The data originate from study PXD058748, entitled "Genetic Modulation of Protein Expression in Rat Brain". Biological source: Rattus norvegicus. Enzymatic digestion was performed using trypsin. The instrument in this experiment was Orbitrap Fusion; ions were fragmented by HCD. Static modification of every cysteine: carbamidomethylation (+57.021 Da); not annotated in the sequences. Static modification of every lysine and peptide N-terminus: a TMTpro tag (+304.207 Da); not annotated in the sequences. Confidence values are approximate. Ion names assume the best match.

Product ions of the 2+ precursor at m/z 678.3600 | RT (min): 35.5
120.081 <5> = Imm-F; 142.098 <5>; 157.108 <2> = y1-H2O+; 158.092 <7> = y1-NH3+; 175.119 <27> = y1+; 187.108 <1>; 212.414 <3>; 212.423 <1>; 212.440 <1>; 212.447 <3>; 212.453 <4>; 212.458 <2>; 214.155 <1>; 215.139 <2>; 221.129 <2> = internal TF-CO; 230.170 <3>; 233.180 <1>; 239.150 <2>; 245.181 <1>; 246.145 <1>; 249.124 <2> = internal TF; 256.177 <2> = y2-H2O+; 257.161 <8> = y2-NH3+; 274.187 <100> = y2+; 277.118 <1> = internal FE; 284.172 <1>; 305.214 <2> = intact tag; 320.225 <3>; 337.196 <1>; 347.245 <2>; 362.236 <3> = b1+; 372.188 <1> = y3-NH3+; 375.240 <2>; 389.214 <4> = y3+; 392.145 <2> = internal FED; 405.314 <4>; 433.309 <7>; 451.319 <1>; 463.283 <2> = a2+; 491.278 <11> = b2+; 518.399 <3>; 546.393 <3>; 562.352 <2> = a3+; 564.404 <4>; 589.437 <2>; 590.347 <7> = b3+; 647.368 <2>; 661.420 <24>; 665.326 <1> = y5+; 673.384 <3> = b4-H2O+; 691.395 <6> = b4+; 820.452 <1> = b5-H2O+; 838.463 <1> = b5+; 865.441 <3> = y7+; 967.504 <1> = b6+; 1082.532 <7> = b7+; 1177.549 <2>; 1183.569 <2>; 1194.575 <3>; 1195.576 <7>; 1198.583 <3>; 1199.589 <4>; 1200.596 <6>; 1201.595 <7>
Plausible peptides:
1) GEVTFEDVR (99%)
Calculated monoisotopic mass: 1354.7053 Da; Error: +0.1 ppm; Explained intensity: 63%; Bonds covered: 8 of 8; Taxon: Rattus norvegicus; Observed mass: 1354.705 Da; Residues whose order the peaks leave open: none